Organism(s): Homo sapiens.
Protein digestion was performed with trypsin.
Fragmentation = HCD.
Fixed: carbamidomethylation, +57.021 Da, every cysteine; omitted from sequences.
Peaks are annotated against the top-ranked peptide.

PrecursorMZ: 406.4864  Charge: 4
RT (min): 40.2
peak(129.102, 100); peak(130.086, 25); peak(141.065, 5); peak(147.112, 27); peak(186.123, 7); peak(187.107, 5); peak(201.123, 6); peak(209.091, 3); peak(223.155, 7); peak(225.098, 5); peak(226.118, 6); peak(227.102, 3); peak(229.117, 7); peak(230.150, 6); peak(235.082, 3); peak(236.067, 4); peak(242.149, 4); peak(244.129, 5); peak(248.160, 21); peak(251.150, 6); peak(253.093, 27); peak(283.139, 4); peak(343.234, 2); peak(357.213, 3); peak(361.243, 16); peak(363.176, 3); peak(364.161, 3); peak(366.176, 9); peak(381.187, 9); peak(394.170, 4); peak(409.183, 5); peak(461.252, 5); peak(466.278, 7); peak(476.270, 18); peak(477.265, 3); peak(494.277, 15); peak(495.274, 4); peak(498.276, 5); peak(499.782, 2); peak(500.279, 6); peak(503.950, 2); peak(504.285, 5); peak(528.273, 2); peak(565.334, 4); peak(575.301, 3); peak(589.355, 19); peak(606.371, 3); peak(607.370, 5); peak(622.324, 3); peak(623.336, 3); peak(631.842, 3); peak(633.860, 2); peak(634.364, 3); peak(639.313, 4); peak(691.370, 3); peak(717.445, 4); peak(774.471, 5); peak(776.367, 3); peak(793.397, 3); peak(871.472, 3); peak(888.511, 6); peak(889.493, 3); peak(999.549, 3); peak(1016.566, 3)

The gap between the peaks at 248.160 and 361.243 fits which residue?
A gap of 113.083 fits leucine or isoleucine (L/I), residue mass 113.084.

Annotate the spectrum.
147.112 is y1 +K, 248.160 is y2 +T, 361.243 is y3 +L, 476.270 is y4 +D, 589.355 is y5 +L, 717.445 is y6 +K, 774.471 is y7 +G, 888.511 is y8 +N, 1016.566 is y9 +Q, 565.334 is y10++ +I, 633.860 is y11++ +H, 691.370 is y12++ +D, 461.252 is y12+++, 503.950 is y13+++ +K, 357.213 is b3 +IKD, 631.842 is b11++, 129.102 is y1-H2O, 130.086 is y1-NH3, 230.150 is y2-H2O, 343.234 is y3-H2O, 999.549 is y9-NH3, 499.782 is y9-H2O++, 500.279 is y9-NH3++, 623.336 is b11-NH3++, 186.123 is int(GK), 201.123 is int(LD-CO), 223.155 is int(HI-CO), 225.098 is int(DH-CO), 229.117 is int(LD), 242.149 is int(IQ), 244.129 is int(KD), 251.150 is int(HI), 253.093 is int(DH), 366.176 is int(DHI), 381.187 is int(KDH), 634.364 is y11++ iso1

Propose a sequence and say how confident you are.
IKDHIQNGKLDLTK 0.99

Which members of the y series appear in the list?
y1, y2, y3, y4, y5, y6, y7, y8, y9, y10, y11, y12 and y13.

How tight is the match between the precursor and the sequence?
Using the theoretical m/z of 406.4861, one obtains an error of +0.8 ppm.

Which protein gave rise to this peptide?
Nucleolar RNA helicase 2 (DDX21, Q9NR30), residues 319 to 332.

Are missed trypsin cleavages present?
2 skipped, after K2 and K9.